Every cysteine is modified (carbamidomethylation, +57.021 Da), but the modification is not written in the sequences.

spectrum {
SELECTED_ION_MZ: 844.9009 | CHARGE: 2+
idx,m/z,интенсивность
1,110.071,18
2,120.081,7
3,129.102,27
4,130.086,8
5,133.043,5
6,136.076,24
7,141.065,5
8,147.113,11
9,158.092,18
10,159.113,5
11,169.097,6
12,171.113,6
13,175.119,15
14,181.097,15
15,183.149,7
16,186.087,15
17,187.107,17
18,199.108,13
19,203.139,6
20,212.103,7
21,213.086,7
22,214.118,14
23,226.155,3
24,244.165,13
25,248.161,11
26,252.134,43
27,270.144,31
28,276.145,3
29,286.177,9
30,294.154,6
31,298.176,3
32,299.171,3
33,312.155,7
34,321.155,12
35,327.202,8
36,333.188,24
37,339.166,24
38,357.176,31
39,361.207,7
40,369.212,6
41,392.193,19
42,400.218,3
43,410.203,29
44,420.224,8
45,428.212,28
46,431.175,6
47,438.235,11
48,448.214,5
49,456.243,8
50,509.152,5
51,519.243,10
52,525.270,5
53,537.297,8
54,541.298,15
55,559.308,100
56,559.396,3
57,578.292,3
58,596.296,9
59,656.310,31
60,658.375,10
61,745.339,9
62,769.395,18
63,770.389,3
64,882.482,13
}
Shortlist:
1. NAYDDDLLIHADTGR	very high
Chemical formula: C71H109N21O27 | Calculated monoisotopic mass: 1687.7802 Da | Explained intensity: 23% | Bonds covered: 7 of 14 | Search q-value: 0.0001 | Observed mass: 1687.787 Da | Stretches of unproven order: N1-A2, Y3-L7, H10-A11, T13-G14
Matched peaks: 110.071 -> immonium H, 136.076 -> immonium Y, 158.092 -> a2, 175.119 -> y1, 186.087 -> b2, 321.155 -> a3, 333.188 -> y3, 448.214 -> y4, 509.152 -> YDDD internal, 656.310 -> y6, 769.395 -> y7, 882.482 -> y8

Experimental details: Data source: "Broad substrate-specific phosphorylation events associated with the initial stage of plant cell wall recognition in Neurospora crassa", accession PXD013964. The sample under study is from Neurospora crassa. Conditions of this sample: strain: FGSC 2489; genotype: wild type; medium: Vogel's salts, pre-grown on 2% sucrose; treatment: glucomannodextrins; dose: 2 mM; time: 2 minute. Proteins were proteolysed with trypsin. Run on Q Exactive.